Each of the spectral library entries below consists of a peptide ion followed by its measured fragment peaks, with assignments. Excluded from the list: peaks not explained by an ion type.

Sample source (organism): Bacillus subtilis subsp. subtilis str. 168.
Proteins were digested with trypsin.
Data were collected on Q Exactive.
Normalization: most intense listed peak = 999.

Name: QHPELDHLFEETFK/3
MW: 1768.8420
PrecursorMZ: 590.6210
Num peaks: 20
101.071 161 a1
102.055 101 imm E
110.072 883 imm H
120.081 999 imm F
129.102 665 y1-H2O
130.087 308 y1-NH3
147.113 638 y1
248.114 408 b2-H2O
249.098 811 b2-NH3
266.124 86 b2
294.181 222 y2
340.185 105 internal-PEL
395.227 120 y3
455.214 236 internal-PELD
524.272 78 y4
592.275 152 internal-PELDH
703.302 87 b6-NH3
800.386 227 y6
913.468 80 y7
1504.726 254 y12
How sure: confident

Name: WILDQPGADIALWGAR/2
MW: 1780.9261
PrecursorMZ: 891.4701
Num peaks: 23
101.071 58 imm Q
159.092 124 imm W
175.119 89 y1
201.123 29 internal-LD-CO
229.120 80 internal-LD
244.093 52 internal-DQ
272.176 702 a2
300.171 483 b2
303.178 65 y3
341.144 33 internal-DQP
357.175 76 internal-LDQ
413.251 48 b3
489.256 76 y4
528.282 72 b4
656.349 46 b5
786.456 111 y7
901.494 28 y8
1029.530 62 y10
1126.596 999 y11
1237.623 130 y12-NH3
1254.644 53 y12
1369.677 135 y13
1482.758 73 y14
How sure: confident

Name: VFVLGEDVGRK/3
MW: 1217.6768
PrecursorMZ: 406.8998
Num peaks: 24
102.055 35 imm E
120.081 999 imm F
129.103 95 y1-H2O
130.086 62 y1-NH3
143.118 45 internal-LG-CO
147.113 112 y1
159.076 51 internal-GE-CO
171.113 64 internal-LG
185.165 323 internal-VL-CO
187.071 31 internal-GE
213.160 68 internal-VL
219.149 624 a2
247.144 279 b2
302.097 27 internal-GED
360.236 98 y3
380.703 21 y7++
415.183 10 internal-LGED
437.240 25 y8++
442.275 11 y4-NH3
459.303 147 b4
574.330 100 y5
703.372 33 y6
760.396 425 b7
873.476 189 y8
How sure: confident

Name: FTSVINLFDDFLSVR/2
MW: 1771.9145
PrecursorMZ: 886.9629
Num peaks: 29
120.081 933 imm F
159.113 168 internal-SV-CO
175.119 208 y1
187.108 129 internal-SV
200.140 47 internal-IN-CO
221.128 190 a2
228.134 128 internal-IN
231.113 196 b2-H2O
249.124 221 b2
318.145 723 b3-H2O
327.203 35 internal-VIN
336.155 108 b3
341.219 31 internal-INL
361.220 127 y3
407.228 106 a4
417.214 339 b4-H2O
435.222 87 b4
474.303 30 y4
621.373 297 y5
645.318 40 b6-NH3
736.401 232 y6
851.426 302 y7
998.493 907 y8
1111.577 385 y9
1208.594 108 y10-NH3
1225.619 999 y10
1338.702 396 y11
1437.765 45 y12
1524.792 124 y13
How sure: confident

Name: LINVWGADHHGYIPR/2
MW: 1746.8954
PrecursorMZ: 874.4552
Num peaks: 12
175.118 138 y1
199.181 521 a2
227.175 448 b2
272.171 499 y2
341.218 999 b3
412.292 218 a4
440.282 218 b4
605.338 212 y5
742.399 217 y6
879.448 440 y7
1122.547 625 y10
1308.612 968 y11
How sure: confident